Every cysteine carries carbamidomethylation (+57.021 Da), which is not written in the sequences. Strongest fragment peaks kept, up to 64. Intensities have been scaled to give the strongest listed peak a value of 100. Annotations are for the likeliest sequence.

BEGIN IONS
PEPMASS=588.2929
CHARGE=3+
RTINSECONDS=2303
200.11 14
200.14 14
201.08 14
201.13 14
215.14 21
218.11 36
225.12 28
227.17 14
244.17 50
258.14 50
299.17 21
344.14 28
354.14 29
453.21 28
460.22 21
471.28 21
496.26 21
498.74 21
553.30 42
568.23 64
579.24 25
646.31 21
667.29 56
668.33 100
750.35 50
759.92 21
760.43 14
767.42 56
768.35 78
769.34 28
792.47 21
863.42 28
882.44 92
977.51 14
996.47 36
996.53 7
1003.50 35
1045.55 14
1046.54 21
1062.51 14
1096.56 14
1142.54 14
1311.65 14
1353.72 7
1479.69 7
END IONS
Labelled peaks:
mz,ion
244.17,y2+
553.30,y5+
668.33,y6+
882.44,y8+
1096.56,y10+
354.14,b3+
453.21,b4+
568.23,b5+
667.29,b6+
768.35,b7+
996.47,b9+
498.74,b9++
977.51,y9-H2O+
750.35,b7-H2O+
863.42,b8-H2O+
Best hit: SHEVDVTLDVDTAHPK [99%]
Mods: none
Calculated mass: 1761.8533 Da
Backbone bonds with an ion: 10 of 15
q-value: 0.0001
Observed mass: 1761.857 Da

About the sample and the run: The sample derives from Oncorhynchus mykiss. Sample conditions: material: posterior intestinal mucosa; treatment: Yersinia ruckeri biotype 1 (CSF007-82) bath exposure; time: 3 days post exposure; extract: FASP tryptic digest. The protein sample was treated with trypsin for digestion. Instrument of acquisition: TripleTOF 5600.